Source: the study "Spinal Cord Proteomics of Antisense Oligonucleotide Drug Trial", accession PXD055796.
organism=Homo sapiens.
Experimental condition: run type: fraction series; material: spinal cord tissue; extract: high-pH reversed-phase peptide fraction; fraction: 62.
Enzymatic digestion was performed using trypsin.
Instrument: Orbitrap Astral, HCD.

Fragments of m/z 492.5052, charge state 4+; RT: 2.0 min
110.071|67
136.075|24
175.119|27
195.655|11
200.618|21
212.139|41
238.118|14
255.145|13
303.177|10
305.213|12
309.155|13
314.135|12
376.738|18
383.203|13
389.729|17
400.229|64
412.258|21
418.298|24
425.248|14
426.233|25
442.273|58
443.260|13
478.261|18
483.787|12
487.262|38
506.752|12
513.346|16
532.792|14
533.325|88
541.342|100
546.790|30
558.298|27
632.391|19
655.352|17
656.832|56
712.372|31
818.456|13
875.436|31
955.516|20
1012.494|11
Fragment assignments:
175.12 y1 +R
303.18 y2 +Q
400.23 y3 +P
200.62 y3(2+)
487.26 y4 +S
558.30 y5 +A
655.35 y6 +P
712.37 y7 +G
875.44 y8 +Y
1012.49 y9 +H
506.75 y9(2+)
418.30 b1 +(tmtpro)-I
533.33 b2 +D
632.39 b3 +V
818.46 b5 +EG
955.52 b6 +H
478.26 b6(2+)
546.79 b7(2+) +H
656.83 b9(2+) +YG
383.20 y3-NH3
110.07 Imm-H
136.08 Imm-Y
305.21 intact tag
Top hit: (tmtpro)-IDVEGHHYGPASPQR (confident)
Formula: C80[13C]7H132N24[15N]2O26 | Precursor error: -3.3 ppm | Bond coverage: 13 of 14